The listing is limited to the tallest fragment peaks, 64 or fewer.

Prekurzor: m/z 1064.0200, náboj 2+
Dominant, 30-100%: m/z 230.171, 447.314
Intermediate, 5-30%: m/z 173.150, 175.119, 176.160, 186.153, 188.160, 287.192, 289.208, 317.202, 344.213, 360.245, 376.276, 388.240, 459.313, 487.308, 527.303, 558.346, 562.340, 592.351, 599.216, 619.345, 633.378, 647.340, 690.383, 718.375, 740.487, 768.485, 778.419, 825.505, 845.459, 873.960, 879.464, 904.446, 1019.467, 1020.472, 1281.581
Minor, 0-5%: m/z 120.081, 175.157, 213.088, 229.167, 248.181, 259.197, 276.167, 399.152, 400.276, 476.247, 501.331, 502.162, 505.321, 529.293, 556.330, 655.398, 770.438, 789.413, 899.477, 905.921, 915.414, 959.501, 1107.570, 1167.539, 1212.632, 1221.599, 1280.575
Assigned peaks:
* 376.276 = y1
* 505.321 = y2
* 592.351 = y3
* 778.419 = y5
* 879.464 = y6
* 1212.632 = y9
* 905.921 = y14++
* 317.202 = b1
* 915.414 = b6
* 487.308 = y2-H2O
* 289.208 = a1
* 120.081 = immonium F
* 230.171 = cleaved tag
Interpretation: [TMT6plex]-SPPC[Carbamidomethyl]EDFSVTGESEK[TMT6plex], 0.99
Modifications: a TMT 6/10/11-plex tag on the N-terminus, carbamidomethylation on C4 and a TMT 6/10/11-plex tag on K15; Chemical formula: C85[13C]8H145N19[15N]2O33S; Calculated mass: 2126.0243 Da; Bond coverage: 7 of 14; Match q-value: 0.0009; Protein match: Microtubule-associated protein 1A (Map1a, Q9QYR6); Location: 908-922; Species: Mus musculus; Observed mass: 2126.025 Da

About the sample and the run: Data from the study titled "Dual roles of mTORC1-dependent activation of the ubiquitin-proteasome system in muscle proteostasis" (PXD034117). In terms of species, the sample is from Mus musculus. Digest: trypsin. Acquired on Q Exactive HF.